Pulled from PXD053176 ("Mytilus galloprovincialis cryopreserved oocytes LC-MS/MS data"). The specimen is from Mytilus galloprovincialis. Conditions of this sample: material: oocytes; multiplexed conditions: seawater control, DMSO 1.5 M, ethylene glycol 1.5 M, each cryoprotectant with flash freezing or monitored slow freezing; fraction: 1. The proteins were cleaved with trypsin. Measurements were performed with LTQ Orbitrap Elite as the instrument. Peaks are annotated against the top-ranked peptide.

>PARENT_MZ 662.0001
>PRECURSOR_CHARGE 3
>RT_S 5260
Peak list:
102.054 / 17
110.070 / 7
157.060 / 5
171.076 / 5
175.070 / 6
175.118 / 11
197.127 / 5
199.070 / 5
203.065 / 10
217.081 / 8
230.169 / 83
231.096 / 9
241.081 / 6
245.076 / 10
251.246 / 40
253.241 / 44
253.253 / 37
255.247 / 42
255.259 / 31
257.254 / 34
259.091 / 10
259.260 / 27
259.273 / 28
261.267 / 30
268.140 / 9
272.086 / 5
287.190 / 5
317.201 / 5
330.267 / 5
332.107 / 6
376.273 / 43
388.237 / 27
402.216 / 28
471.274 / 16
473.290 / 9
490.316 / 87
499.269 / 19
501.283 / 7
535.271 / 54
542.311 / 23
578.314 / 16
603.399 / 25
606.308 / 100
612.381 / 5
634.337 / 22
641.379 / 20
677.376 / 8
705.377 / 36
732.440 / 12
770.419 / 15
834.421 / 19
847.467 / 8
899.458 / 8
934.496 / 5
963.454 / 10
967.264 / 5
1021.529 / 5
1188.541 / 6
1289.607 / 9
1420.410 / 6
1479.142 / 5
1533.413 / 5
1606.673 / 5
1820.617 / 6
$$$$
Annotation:
- 606.308: b4
- 490.316: y2
- 230.169: tag ion
- 535.271: b3
- 376.273: y1
- 705.377: b5
- 388.237: b2
- 603.399: y3
- 542.311: b4-CH4SO
- 641.379: b5-CH4SO
- 834.421: b6
- 102.054: imm(E)
- 578.314: a4
- 471.274: b3-CH4SO
- 770.419: b6-CH4SO
- 732.440: y4
- 963.454: b7
- 473.290: y2-NH3
- 847.467: y5
- 899.458: b7-CH4SO
- 332.107: int SDE
- 1021.529: y7
- 317.201: b1
- 934.496: y6
Proposed peptide: [TMT6plex]-SAM[Oxidation]AVEESSDEINK[TMT6plex]
Reliability: high, 99%
Other candidates: none
Bond coverage: 13 of 13
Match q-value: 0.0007
Protein's organism: Mytilus galloprovincialis
Measured neutral mass: 1982.978 Da
Residues the ladder does not order: none